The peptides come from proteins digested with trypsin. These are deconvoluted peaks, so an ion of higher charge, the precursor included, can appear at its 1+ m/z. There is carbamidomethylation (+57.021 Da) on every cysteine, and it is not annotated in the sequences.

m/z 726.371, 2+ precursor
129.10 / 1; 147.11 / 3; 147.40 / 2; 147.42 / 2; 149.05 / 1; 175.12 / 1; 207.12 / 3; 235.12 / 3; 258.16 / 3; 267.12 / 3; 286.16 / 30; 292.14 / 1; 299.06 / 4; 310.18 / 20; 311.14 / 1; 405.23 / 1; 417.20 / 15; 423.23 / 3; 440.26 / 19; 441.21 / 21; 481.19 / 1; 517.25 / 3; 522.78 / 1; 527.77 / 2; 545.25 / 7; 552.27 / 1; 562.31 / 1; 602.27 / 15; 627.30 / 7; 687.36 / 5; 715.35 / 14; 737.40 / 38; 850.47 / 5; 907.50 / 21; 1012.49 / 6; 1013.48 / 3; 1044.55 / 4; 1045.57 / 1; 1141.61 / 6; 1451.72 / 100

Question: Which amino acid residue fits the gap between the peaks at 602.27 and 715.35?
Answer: Measured gap 113.08 versus residue mass 113.08: a match to leucine or isoleucine (L/I).

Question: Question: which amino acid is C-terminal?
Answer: Arginine (R)

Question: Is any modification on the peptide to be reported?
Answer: Yes. Modification(s): cyclisation to pyroglutamate on the N-terminus.

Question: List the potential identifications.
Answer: [-17.0265]-QQAPHGLPAEPPAR - 99%

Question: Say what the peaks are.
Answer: 175.12 (y1), 440.26 (y4), 737.40 (y7), 850.47 (y8), 907.50 (y9), 1044.55 (y10), 522.78 (y10^2), 1141.61 (y11), 311.14 (b3), 545.25 (b5), 602.27 (b6), 715.35 (b7), 1012.49 (b10), 423.23 (y4-17), 562.31 (y11-18^2), 517.25 (a5), 292.14 (PHG internal), 405.23 (PHGL internal)

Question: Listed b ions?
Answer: b3, b5, b6, b7 and b10.